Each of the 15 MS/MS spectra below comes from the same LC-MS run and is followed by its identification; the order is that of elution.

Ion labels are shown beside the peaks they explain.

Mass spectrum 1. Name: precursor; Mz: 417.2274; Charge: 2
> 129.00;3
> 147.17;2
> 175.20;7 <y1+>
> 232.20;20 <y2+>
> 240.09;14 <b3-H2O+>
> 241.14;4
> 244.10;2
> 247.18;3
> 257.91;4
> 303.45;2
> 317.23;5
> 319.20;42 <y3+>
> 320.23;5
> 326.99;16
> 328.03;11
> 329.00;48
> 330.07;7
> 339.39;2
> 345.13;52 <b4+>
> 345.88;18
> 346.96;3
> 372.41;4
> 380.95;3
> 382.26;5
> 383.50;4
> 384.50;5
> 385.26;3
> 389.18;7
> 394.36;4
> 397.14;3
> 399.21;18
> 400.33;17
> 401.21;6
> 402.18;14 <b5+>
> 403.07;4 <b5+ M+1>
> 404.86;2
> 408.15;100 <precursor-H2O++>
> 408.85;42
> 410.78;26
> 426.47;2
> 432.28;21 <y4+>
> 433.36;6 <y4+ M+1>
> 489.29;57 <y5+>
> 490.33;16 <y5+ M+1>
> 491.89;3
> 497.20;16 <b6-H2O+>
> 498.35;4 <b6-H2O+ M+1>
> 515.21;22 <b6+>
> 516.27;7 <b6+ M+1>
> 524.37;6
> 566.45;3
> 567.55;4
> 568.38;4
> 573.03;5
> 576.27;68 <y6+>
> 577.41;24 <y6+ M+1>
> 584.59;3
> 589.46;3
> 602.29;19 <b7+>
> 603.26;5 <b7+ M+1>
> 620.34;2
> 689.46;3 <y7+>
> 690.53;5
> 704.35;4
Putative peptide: GSISGISGR
Probability: 0.99
Also possible: none
Modifications: none
Precursor mass error: -0.0 ppm
Matched intensity: 61%
Order taken from the database: G1-S2

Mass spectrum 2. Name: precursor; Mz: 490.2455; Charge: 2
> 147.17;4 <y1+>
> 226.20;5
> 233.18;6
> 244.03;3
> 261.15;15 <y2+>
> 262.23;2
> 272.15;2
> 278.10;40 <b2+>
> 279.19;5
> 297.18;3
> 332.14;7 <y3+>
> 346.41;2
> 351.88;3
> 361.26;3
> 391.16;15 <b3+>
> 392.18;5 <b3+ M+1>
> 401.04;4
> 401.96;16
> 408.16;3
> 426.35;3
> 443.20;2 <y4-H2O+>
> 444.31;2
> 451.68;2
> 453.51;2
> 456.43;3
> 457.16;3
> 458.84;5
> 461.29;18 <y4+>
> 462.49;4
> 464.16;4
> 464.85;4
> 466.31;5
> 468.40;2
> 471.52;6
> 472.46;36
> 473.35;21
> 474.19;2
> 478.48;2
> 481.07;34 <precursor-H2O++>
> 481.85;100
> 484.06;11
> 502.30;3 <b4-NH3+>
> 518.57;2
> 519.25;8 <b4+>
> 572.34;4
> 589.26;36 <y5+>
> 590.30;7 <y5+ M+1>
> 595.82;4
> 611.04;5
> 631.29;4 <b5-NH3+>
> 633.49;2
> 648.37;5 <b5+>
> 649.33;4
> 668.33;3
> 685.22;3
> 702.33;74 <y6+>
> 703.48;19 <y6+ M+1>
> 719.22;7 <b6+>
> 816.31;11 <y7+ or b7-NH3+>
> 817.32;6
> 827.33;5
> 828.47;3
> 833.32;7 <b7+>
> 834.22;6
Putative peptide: YNLQEANK
Probability: 0.99
Also possible: none
Modifications: none
Precursor mass error: -0.6 ppm
Matched intensity: 50%
Order taken from the database: Y1-N2

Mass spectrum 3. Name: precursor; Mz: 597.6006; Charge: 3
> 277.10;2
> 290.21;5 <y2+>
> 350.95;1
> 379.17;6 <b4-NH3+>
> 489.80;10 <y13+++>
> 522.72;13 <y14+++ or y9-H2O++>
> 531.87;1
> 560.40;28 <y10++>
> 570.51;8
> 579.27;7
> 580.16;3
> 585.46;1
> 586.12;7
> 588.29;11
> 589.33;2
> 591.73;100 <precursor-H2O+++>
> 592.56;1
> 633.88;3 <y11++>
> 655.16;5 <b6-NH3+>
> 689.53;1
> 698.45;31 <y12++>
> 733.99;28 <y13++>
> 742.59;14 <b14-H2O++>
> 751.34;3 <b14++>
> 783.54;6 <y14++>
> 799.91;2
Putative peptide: QPVAEM(ox)GGDDIEKDDR
Probability: 0.90
Also possible: none
Modifications: oxidation on M6
Precursor mass error: +0.6 ppm
Matched intensity: 84%
Order taken from the database: Q1-P2, G7-D14, D15-R16

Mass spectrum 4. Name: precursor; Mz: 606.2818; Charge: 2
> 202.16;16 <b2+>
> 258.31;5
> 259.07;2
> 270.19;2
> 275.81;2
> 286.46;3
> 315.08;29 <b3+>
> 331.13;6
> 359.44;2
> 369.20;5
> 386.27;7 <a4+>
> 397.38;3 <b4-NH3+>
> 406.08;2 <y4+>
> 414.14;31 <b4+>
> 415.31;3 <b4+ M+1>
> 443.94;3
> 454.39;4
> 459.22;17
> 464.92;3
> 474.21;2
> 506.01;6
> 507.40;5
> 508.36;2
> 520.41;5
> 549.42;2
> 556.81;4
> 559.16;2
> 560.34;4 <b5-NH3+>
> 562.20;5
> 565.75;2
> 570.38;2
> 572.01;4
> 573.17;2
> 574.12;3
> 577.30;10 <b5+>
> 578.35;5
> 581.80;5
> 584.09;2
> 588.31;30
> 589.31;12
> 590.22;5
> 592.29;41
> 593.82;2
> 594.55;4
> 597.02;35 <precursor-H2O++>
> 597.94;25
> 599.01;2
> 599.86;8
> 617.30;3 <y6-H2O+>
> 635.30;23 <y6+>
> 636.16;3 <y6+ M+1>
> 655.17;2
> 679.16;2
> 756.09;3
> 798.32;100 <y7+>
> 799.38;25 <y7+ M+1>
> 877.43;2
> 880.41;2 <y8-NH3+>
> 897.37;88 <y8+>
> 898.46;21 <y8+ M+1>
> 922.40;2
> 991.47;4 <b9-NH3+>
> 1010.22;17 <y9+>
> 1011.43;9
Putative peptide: SNIVYDNDSGK
Probability: 0.99
Also possible: none
Modifications: none
Precursor mass error: +2.0 ppm
Matched intensity: 62%
Order taken from the database: S1-N2, D6-N7, D8-K11

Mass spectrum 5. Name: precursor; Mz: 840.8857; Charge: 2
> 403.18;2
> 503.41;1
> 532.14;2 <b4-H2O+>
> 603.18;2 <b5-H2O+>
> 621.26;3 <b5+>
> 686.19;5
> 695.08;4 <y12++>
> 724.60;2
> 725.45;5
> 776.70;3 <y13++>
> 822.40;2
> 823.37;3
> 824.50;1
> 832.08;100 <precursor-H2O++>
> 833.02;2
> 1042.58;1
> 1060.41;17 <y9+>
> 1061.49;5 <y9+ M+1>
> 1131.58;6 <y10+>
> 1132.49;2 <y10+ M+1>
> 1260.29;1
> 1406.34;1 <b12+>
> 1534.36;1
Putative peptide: EYQEAPDSEEDLKK
Probability: 0.99
Also possible: none
Modifications: none
Precursor mass error: +2.5 ppm
Matched intensity: 85%
Order taken from the database: Q3-E4, P6-L12

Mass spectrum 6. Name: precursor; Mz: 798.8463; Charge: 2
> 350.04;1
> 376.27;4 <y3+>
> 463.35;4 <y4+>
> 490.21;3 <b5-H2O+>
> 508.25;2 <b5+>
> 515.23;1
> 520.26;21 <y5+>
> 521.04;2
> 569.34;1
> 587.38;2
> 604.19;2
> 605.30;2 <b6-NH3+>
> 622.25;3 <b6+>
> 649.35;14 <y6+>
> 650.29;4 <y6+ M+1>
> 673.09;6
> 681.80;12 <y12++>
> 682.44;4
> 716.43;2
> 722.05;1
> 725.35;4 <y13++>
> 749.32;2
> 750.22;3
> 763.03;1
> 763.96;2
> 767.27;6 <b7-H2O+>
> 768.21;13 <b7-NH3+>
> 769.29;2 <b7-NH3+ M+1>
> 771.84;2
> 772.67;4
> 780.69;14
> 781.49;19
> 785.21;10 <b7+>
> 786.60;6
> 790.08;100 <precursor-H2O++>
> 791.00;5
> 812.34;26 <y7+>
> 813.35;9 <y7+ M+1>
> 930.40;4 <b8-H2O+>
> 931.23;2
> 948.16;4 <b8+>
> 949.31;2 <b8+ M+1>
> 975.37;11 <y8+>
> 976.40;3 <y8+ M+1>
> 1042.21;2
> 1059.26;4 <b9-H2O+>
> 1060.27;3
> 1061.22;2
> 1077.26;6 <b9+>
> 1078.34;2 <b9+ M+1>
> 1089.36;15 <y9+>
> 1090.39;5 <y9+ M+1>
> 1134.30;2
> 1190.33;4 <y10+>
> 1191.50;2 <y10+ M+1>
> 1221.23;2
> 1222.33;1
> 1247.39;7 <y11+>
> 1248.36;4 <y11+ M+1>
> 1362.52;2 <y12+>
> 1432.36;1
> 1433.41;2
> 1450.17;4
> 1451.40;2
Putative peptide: FSDGTNYYEGSTQK
Probability: 0.99
Also possible: none
Modifications: none
Precursor mass error: +2.5 ppm
Matched intensity: 75%
Order taken from the database: T12-K14

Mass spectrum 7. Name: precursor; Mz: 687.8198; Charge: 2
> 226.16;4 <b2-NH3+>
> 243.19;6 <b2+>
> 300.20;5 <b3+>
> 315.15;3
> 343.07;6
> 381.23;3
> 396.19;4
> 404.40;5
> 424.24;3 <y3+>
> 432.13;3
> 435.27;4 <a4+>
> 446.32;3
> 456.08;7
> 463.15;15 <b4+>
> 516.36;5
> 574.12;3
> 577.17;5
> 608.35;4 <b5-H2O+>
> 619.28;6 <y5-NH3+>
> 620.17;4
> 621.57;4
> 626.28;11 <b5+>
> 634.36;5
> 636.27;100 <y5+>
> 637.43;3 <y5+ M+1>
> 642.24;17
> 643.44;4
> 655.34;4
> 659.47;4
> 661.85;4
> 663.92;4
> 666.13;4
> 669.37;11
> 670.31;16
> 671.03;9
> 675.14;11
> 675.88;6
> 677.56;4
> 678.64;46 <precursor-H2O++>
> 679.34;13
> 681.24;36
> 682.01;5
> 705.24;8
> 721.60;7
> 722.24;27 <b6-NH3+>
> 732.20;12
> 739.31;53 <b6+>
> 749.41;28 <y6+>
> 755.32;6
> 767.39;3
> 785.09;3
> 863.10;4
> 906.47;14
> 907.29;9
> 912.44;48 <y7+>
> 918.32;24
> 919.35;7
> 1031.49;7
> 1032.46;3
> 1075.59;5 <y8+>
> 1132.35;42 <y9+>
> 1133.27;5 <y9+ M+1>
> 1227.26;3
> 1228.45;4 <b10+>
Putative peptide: NQGYYIPDNYK
Probability: 0.99
Also possible: none
Modifications: none
Precursor mass error: -0.1 ppm
Matched intensity: 56%
Order taken from the database: N1-Q2, P7-D8, N9-Y10

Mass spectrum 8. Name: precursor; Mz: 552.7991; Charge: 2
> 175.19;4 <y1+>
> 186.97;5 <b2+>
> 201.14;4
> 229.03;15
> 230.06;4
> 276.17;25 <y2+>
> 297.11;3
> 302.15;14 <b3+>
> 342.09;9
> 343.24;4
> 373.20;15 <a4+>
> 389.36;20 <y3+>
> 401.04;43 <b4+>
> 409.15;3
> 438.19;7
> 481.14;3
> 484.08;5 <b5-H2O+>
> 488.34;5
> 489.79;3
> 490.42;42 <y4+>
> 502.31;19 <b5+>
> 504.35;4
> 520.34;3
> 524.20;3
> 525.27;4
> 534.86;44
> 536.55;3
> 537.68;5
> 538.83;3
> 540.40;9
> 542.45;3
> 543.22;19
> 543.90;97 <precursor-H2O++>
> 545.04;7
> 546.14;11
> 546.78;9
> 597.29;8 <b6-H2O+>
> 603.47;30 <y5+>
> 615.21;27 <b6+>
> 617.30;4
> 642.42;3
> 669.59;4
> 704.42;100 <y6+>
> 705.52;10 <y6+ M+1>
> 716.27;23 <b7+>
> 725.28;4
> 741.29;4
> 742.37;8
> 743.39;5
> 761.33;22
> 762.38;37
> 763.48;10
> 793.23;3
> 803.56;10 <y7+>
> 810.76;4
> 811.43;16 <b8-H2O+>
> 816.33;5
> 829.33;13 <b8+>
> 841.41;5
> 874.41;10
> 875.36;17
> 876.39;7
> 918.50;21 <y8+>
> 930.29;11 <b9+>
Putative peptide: DADVTLTITR
Probability: 0.99
Also possible: none
Modifications: none
Precursor mass error: +1.3 ppm
Matched intensity: 62%
Order taken from the database: D1-A2

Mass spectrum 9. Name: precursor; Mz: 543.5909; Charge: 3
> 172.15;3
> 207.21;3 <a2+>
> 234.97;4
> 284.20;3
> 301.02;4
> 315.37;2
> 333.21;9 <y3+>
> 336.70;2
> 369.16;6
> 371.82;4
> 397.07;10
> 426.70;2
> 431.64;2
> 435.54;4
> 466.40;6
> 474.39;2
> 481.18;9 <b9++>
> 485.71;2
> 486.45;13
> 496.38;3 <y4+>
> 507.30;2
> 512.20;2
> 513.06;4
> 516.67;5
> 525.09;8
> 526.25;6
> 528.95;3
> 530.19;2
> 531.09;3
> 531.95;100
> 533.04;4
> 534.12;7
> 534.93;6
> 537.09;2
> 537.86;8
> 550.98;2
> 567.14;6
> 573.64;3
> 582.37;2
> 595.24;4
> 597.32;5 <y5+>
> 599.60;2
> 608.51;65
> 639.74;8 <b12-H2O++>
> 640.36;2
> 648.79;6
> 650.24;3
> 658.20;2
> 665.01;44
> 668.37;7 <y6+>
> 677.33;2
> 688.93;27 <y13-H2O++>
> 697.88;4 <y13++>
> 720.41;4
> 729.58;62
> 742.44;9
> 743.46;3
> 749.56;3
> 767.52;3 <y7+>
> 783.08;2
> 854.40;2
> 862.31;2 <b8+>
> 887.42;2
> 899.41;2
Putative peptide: SFSDDPNVVATYGTR
Probability: 0.90
Also possible: none
Modifications: none
Precursor mass error: +1.9 ppm
Matched intensity: 15%
Order taken from the database: S1-F2, S3-V8, G13-R15

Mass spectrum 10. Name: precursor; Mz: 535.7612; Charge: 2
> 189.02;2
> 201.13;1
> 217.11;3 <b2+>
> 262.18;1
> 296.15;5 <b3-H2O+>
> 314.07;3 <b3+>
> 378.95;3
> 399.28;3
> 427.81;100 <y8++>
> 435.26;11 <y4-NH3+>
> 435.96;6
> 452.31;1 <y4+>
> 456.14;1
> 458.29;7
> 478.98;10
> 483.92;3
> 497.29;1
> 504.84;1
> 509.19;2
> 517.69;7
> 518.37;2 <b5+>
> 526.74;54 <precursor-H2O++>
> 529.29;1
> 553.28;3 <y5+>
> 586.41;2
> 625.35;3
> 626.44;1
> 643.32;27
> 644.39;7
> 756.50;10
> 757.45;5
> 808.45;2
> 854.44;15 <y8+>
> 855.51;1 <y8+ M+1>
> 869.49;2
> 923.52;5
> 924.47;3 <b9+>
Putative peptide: DTPGFTFGTK
Probability: 0.99
Also possible: none
Modifications: none
Precursor mass error: -0.2 ppm
Matched intensity: 64%
Order taken from the database: D1-T2, G4-F5, F7-T9

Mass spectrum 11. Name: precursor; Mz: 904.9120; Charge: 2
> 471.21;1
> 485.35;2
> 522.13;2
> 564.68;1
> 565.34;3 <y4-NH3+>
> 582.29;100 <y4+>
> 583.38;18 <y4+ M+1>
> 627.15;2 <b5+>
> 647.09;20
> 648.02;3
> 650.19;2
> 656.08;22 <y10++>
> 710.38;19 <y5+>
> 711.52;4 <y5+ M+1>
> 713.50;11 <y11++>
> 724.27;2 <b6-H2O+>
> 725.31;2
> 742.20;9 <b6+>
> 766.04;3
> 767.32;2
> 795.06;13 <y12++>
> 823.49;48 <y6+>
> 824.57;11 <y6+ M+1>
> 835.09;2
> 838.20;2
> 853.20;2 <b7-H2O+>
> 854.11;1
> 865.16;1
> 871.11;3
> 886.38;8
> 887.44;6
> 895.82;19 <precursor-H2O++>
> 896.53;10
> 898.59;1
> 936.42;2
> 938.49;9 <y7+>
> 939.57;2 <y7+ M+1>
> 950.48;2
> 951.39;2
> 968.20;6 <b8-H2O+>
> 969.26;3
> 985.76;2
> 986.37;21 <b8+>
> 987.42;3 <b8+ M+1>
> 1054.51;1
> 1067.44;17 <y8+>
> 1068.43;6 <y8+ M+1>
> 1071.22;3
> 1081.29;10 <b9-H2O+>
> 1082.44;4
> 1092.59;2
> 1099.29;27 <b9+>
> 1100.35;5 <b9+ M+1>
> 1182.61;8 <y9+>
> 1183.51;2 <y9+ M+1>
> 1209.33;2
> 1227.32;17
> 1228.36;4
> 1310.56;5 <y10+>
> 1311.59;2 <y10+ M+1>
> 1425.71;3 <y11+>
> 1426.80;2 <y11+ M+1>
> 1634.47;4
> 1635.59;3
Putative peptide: GYYDQDEDLKPYFR
Probability: 0.99
Also possible: none
Modifications: none
Precursor mass error: +2.3 ppm
Matched intensity: 77%
Order taken from the database: G1-Y2, P11-R14

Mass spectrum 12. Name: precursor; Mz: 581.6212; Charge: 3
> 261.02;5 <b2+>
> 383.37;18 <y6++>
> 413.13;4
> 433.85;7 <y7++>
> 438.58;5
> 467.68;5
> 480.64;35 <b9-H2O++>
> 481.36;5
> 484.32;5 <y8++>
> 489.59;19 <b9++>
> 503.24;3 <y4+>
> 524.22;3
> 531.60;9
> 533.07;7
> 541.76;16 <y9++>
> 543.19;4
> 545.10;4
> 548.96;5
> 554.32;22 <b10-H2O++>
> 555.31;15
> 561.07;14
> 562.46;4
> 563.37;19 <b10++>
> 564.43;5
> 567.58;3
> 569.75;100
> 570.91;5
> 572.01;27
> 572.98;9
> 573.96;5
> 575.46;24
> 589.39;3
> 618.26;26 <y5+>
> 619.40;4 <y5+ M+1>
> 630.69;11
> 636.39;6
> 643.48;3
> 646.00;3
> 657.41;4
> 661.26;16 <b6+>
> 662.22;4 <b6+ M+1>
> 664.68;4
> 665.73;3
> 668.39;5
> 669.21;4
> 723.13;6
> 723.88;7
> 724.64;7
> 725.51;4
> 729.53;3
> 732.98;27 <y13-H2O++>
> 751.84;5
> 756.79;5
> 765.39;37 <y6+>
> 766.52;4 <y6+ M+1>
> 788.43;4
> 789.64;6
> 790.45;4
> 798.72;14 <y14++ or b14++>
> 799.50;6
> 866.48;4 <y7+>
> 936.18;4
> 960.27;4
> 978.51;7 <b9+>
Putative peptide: FLETGLDTTFDDIQK
Probability: 0.99
Also possible: none
Modifications: none
Precursor mass error: +0.4 ppm
Matched intensity: 43%
Order taken from the database: F1-L2, E3-L6, D12-K15

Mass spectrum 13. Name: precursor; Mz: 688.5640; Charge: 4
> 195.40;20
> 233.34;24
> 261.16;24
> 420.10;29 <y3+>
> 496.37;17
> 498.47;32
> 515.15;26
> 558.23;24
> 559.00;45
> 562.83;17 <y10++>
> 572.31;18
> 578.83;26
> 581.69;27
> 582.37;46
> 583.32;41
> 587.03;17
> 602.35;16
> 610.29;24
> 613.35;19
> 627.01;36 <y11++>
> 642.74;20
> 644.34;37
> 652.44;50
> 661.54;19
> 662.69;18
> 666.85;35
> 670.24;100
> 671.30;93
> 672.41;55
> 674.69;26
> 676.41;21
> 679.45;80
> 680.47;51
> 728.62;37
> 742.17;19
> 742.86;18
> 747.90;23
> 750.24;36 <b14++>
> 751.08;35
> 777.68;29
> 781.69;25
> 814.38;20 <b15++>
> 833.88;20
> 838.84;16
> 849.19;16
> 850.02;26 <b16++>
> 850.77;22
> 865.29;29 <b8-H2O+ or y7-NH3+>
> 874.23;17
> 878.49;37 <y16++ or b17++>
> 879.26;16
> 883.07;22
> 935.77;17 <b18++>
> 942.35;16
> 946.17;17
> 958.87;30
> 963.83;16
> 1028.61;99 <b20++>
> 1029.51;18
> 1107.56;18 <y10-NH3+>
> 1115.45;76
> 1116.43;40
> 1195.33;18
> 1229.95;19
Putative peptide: LADGSFYELDADAMQAGNDALYSWK
Probability: 0.90
Also possible: none
Modifications: none
Precursor mass error: +3.6 ppm
Matched intensity: 18%
Order taken from the database: L1-M14, G17-N18, D19-A20, L21-Y22, S23-K25

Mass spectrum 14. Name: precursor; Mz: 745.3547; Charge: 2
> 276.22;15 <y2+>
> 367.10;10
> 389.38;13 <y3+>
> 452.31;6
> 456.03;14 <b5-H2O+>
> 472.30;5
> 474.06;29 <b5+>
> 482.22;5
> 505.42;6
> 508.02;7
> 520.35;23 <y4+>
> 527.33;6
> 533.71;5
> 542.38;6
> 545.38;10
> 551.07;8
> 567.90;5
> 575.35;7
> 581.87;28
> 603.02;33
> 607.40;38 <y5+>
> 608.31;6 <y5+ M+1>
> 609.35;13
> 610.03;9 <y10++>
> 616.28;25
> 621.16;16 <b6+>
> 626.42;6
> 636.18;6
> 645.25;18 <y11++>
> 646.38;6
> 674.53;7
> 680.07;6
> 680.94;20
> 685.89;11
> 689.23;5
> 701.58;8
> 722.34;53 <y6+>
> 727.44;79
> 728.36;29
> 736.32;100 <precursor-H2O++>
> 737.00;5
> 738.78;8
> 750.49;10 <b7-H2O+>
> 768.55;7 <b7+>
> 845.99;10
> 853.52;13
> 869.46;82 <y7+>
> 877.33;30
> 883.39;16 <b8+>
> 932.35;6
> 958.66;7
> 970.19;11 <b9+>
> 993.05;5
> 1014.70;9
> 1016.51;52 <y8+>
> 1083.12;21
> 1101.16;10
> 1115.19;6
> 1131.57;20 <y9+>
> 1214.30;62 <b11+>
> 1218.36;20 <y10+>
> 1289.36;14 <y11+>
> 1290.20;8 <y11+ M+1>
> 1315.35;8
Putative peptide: LSASDFFDSMITR
Probability: 0.99
Also possible: none
Modifications: none
Precursor mass error: +2.0 ppm
Matched intensity: 56%
Order taken from the database: L1-S2, T12-R13

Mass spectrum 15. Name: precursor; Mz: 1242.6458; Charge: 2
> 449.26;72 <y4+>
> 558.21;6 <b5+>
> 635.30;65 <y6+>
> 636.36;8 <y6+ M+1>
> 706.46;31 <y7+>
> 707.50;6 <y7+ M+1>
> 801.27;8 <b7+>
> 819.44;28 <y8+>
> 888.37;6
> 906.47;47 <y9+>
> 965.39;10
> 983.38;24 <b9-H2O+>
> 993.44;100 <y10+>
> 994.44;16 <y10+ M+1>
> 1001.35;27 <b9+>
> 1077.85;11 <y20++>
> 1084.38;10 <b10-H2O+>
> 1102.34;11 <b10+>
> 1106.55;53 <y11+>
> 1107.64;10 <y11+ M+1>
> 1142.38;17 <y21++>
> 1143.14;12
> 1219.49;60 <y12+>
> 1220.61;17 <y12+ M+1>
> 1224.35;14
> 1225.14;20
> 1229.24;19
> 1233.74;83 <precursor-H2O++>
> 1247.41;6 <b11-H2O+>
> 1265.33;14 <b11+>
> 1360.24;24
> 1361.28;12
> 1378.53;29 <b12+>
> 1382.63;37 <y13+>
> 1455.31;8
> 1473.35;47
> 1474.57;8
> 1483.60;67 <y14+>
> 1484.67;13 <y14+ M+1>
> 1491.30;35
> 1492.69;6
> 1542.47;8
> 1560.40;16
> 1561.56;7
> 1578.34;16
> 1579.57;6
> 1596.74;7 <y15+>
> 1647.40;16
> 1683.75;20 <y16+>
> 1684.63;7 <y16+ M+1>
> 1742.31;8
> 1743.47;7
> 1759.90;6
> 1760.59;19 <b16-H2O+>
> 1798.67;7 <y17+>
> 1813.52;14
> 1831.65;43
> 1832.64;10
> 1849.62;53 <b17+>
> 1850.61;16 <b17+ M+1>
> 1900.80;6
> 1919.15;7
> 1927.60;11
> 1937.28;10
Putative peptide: TVELDQDSITYLLSSLASVTSNK
Probability: 0.99
Also possible: none
Modifications: none
Precursor mass error: +5.1 ppm
Matched intensity: 71%
Order taken from the database: T1-V2, L4-D5, S18-V19, T20-K23

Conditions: Synthetic consortia of gut-derived bacteria were grown as single cultures, pairwise cultures and four-member communities in YCFA medium with wheat straw fiber or fructose as the carbon source. Proteomes of cell pellets and supernatants were profiled to test how community partners, versus carbon source, shape each species' protein abundance and functional overlap. Digest: trypsin. How were the ions fragmented? By CID. Fragment m/z values are accurate only to about 0.5.